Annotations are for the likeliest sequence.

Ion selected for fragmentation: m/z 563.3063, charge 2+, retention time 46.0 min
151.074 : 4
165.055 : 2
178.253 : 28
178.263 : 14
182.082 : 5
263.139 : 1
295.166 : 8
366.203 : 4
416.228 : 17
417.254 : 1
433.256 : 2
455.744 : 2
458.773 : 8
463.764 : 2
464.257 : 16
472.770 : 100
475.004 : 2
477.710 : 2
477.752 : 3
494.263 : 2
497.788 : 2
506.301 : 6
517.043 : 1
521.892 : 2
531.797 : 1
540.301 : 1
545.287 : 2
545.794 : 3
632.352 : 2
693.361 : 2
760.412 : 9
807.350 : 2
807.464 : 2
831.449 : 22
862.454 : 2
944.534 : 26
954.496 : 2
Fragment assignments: 182.082 = y1, 295.166 = y2, 366.203 = y3, 494.263 = y4, 693.361 = y6, 433.256 = b3, 632.352 = b5, 760.412 = b6, 831.449 = b7, 416.228 = b7(2+), 944.534 = b8, 472.770 = b8(2+), 463.764 = b8-H2O(2+), 464.257 = b8-NH3(2+)
Candidates, best first:
1. RLYQAQALY (99%)
PTMs: none | Precursor error: +0.2 ppm | Bonds covered: 5 of 8 | Neutral mass: 1124.598 Da | Residues the ladder does not order: R1-Y3, Q4-A5

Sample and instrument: The sample derives from Homo sapiens. Sample details: material: brain tumor tissue; clinical group: medulloblastoma; extract: HLA class I immunoprecipitation (W6/32). Keep in mind that nobody digested this sample with a protease before measuring it. Instrument and fragmentation method: Orbitrap Fusion Lumos, CID.